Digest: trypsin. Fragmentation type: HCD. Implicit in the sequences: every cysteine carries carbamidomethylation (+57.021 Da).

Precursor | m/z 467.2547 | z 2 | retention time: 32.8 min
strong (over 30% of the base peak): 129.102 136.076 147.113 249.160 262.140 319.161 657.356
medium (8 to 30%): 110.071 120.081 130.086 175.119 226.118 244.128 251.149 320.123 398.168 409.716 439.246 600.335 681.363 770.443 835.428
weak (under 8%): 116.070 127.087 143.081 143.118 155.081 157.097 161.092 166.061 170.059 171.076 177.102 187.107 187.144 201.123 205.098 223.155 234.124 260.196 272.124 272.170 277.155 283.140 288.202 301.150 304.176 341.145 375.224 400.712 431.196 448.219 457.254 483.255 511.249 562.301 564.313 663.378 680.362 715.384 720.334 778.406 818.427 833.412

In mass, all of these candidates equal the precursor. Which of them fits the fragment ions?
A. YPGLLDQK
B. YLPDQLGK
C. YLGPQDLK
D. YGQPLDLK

C, that is, YLGPQDLK. b and y ions matched: 2 for A, 4 for B, 7 for C and 4 for D.

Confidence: firm
Assigned peaks: 127.087 -> internal-GP-CO, 129.102 -> y1-H2O, 130.086 -> y1-NH3, 136.076 -> immonium Y, 147.113 -> y1, 155.081 -> internal-GP, 226.118 -> internal-PQ, 249.160 -> a2, 260.196 -> y2, 277.155 -> b2, 283.140 -> internal-GPQ, 341.145 -> internal-PQD, 375.224 -> y3, 398.168 -> internal-GPQD, 600.335 -> y5, 657.356 -> y6, 770.443 -> y7